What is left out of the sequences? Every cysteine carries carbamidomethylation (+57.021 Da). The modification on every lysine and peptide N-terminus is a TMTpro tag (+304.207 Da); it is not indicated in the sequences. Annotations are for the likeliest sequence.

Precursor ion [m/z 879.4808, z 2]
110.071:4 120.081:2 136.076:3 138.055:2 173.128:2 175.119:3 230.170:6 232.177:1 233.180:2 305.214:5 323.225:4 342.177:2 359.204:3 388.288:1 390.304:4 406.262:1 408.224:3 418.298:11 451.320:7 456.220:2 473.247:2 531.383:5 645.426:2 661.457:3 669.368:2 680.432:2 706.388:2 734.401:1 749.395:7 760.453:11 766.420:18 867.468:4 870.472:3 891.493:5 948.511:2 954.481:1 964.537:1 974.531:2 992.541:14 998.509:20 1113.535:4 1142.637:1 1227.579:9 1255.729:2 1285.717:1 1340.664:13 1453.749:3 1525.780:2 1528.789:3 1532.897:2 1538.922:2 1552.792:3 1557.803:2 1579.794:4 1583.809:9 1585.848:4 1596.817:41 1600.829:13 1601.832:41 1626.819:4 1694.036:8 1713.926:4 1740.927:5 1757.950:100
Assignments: 175.119 is y1+; 305.214 is tag ion; 342.177 is y3-NH3+; 359.204 is y3+; 390.304 is a1+; 408.224 is internal-PPVN; 418.298 is b1+; 456.220 is y4-NH3+; 473.247 is y4+; 531.383 is b2+; 645.426 is b3+; 669.368 is y6+; 749.395 is y7-NH3+; 760.453 is b4+; 766.420 is y7+; 867.468 is y8+; 870.472 is parent-H2O++; 891.493 is b5+; 974.531 is b6-H2O+; 992.541 is b6+; 998.509 is y9+; 1113.535 is y10+; 1227.579 is y11+; 1285.717 is b9+; 1340.664 is y12+; 1757.950 is parent+
Best hit: LLNDMTPPVNPSR
Confidence: 0.99
Calculated monoisotopic mass: 1756.9466 Da
Mass error: +0.2 ppm
Share of listed intensity explained: 56%
Protein: Calnexin (Canx, P35565)
Residues: 263-275
Species: Rattus norvegicus
Specificity: one end was not made by the enzyme
Stretches of unproven order: P8-V9, P11-S12

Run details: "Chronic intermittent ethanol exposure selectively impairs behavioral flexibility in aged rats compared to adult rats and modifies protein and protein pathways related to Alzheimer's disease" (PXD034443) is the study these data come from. Origin (species): Rattus norvegicus. The digest was prepared with trypsin. Instrument: Q Exactive HF.